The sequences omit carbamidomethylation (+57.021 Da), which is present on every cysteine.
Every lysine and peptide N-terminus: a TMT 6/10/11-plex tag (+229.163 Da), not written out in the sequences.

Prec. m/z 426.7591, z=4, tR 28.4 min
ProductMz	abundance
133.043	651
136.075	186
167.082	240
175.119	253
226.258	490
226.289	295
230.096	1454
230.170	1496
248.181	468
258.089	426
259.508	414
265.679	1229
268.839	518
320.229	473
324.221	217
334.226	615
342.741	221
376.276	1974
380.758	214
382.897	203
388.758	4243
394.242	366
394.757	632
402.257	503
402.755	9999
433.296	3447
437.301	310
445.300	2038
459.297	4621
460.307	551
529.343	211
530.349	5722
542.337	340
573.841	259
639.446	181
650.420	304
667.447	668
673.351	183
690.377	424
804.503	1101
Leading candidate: RPIAHLPCPGK, probability 99%
PTMs: only the fixed ones | Molecular formula: C71[13C]8H132N20[15N]2O17S | Theoretical neutral mass: 1703.0071 Da | Mass error: +0.1 ppm | Explained intensity: 73% | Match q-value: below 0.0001 | Protein: Chromatin assembly factor 1 subunit B (CHAF1B, Q13112) | Taxon: Homo sapiens | Precursor neutral mass: 1703.007 Da
Peak labels:
imm. C(cam)	133.04
internal PC-CO	230.10
tag ion	230.17
internal PC	258.09
y3++	265.68
b5+++	268.84
b4++	334.23
y1	376.28
b5-NH3++	394.24
b5++	402.76
y2	433.30
b6++	459.30
y3	530.35
a4	639.45
b4-NH3	650.42
b4	667.45
y4-NH3	673.35
y4	690.38
b5	804.50

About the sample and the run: Biological source: Homo sapiens. Recorded for this sample: strain: SaOS-2; material: osteosarcoma cells; tmt mix: MST4 overexpression and empty vector control, three replicates each. enzyme=trypsin. Instrument and fragmentation method: Orbitrap Fusion, HCD.